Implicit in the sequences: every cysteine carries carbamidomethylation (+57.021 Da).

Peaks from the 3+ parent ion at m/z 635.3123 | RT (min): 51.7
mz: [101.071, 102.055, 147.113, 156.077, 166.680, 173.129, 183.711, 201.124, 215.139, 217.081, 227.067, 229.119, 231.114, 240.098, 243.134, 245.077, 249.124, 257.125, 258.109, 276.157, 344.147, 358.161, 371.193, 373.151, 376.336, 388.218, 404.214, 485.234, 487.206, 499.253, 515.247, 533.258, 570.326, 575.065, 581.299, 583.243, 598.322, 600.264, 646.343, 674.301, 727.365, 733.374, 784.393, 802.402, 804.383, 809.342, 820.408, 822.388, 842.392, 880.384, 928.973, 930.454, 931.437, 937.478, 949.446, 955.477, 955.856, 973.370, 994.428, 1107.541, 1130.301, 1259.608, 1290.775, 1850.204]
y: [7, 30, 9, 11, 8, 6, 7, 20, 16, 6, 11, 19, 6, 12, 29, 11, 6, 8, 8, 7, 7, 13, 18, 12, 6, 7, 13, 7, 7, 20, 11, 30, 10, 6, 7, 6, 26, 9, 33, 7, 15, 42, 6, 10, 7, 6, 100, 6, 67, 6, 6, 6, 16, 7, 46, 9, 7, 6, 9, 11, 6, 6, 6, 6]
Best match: LEQQVEDLESSLEQEK (confidence 0.99)
Molecular formula: C79H130N20O34; Theoretical neutral mass: 1902.9058 Da; Intensity explained: 79%; Bonds covered: 14 of 15; Protein's organism: Homo sapiens; Observed mass: 1902.915 Da; Residues whose order the peaks leave open: L1-E2
Matched peaks:
101.071	immonium Q
102.055	immonium E
147.113	y1
173.129	int(SL-CO)
201.124	int(SL)
215.139	a2
217.081	int(ES)
227.067	int(ED-H2O)
229.119	int(VE)
240.098	int(EQ-H2O)
243.134	b2
245.077	int(ED)
257.125	int(QQ)
258.109	int(EQ)
276.157	y2
344.147	int(VED)
358.161	int(EDL)
371.193	b3
404.214	y3
485.234	int(EQQV)
487.206	int(EDLE)
499.253	b4
515.247	y4-H2O
533.258	y4
570.326	a5
581.299	b5-NH3
598.322	b5
646.343	y5
727.365	b6
733.374	y6
802.402	y7-H2O
820.408	y7
822.388	y14-H2O^2+
842.392	b7
931.437	y8-H2O
949.446	y8
955.477	b8

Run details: Biological source: Homo sapiens. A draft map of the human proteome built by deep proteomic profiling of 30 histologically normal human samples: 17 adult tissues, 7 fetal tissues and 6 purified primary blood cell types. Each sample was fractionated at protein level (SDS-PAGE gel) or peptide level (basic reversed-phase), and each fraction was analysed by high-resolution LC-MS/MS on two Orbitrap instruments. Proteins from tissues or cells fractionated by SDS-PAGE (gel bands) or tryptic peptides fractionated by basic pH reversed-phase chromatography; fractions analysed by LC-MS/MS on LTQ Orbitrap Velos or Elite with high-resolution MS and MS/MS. Experimental condition: clinical group: histologically normal; time: adult; material: esophagus; extract: basic reversed-phase peptide fractionation; method: basic reversed-phase fractionation, LTQ Orbitrap Velos; fraction: 07. The protease here was trypsin. Spectra were acquired by HCD fragmentation.